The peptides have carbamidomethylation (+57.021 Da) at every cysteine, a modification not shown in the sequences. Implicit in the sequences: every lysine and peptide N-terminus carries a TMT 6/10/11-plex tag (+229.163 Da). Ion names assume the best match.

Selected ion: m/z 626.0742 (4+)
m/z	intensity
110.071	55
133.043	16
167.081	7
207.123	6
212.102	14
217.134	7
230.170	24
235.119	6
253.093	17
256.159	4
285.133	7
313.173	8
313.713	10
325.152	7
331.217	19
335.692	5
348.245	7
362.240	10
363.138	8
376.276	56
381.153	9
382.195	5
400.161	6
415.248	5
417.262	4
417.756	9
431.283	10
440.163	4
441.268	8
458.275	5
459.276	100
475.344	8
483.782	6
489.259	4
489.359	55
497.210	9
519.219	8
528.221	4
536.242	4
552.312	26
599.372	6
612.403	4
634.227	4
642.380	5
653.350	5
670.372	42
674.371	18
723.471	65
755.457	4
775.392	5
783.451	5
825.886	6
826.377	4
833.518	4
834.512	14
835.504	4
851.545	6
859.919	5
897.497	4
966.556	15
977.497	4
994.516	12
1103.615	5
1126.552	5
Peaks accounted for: 376.28 (y1 +K), 489.36 (y2 +L), 313.71 (y3++ +H), 723.47 (y4 +P), 362.24 (y4++), 966.56 (y6 +DQ), 483.78 (y6++), 1103.62 (y7 +H), 552.31 (y7++), 674.37 (y9++ +PF), 859.92 (y12++ +D[-18.0106]NC), 331.22 (b1 +T), 459.28 (b2 +Q), 670.37 (b4 +PN), 783.45 (b5 +L), 994.52 (b7 +D[-18.0106]N), 825.89 (b12++), 417.76 (y5-NH3++), 441.27 (b2-H2O), 653.35 (b4-NH3), 977.50 (b7-NH3), 431.28 (a2), 642.38 (a4), 755.46 (a5), 207.12 (internal-PH-CO), 212.10 (internal-PN), 235.12 (internal-PH), 253.09 (internal-HD), 285.13 (internal-FH), 325.15 (internal-NLD[-18.0106]), 381.15 (internal-HDQ), 400.16 (internal-FHD), 528.22 (internal-FHDQ), 536.24 (internal-PNLD[-18.0106]N), 110.07 (immonium H), 133.04 (immonium C(cam)), 230.17 (cleaved tag)
Best candidate: TQPNLD[-18.0106]NCPFHDQPHLK
How sure: 85%
Modifications: dehydration on D6 | Molecular formula: C105[13C]8H171N29[15N]2O31S | Theoretical neutral mass: 2500.2687 Da | Error: -0.4 ppm | Matched intensity: 81% | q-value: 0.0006 | Observed mass: 2500.268 Da

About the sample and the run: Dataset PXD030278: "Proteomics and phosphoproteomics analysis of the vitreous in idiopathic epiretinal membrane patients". Biological source: Homo sapiens. The study characterizes the vitreous proteome and phosphoproteome of patients with idiopathic epiretinal membrane, compared with patients with idiopathic macular hole as controls, to find fibrosis-related biomarkers and therapeutic targets. Samples were TMT-labelled and pooled, with parallel reaction monitoring used for verification. Sample conditions: material: vitreous humor. Digestion protease: trypsin. MS instrument: Orbitrap Exploris 480 | fragmentation: HCD.